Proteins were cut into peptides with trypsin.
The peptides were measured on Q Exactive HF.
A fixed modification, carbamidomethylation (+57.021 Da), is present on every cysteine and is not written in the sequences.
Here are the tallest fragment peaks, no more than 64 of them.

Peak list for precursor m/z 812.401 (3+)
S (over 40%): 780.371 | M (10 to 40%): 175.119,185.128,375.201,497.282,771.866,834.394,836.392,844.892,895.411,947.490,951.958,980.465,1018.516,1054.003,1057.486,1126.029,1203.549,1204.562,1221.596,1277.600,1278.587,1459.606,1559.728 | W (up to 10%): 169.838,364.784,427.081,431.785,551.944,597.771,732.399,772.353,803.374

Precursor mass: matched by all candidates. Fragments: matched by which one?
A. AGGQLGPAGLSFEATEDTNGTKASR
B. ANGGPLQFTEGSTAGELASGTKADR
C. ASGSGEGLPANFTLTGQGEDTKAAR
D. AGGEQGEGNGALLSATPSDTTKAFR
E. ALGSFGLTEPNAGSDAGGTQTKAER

Choose E, ALGSFGLTEPNAGSDAGGTQTKAER.

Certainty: confident
What each peak is:
y1	175.119
b2	185.128
y3	375.201
y6	732.399
y16-17^2+	771.866
y16^2+	780.371
y17-17^2+	836.392
y17^2+	844.892
y18^2+	895.411
y9	947.490
y19^2+	951.958
y20^2+	980.465
y10	1018.516
y21^2+	1054.003
y23^2+	1126.029
y12-17	1203.549
y12-17 M+1	1204.562
y13	1277.600
y16	1559.728